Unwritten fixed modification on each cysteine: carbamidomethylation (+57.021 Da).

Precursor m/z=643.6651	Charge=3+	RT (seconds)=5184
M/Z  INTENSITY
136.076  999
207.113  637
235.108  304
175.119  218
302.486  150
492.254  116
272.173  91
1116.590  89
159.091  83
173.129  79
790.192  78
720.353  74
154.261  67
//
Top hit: AYAFFGRPIWVEGYPR - highly likely, 90%
Elemental formula: C95H129N23O21
Precursor error: +0.1 ppm
Intensity explained: 85%
Backbone bonds with an ion: 5 of 15
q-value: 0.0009
Neutral mass: 1927.973 Da
Fragment matches: Y immonium 136.076 | W immonium 159.091 | y1 175.119 | a2 207.113 | b2 235.108 | y2 272.173 | y4 492.254 | y9 1116.590

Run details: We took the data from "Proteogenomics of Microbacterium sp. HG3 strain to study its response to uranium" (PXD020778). The sample was taken from Microbacterium sp. Conditions of this sample: strain: HG3. Proteins were cut into peptides with trypsin. Instrument of acquisition: Q Exactive HF.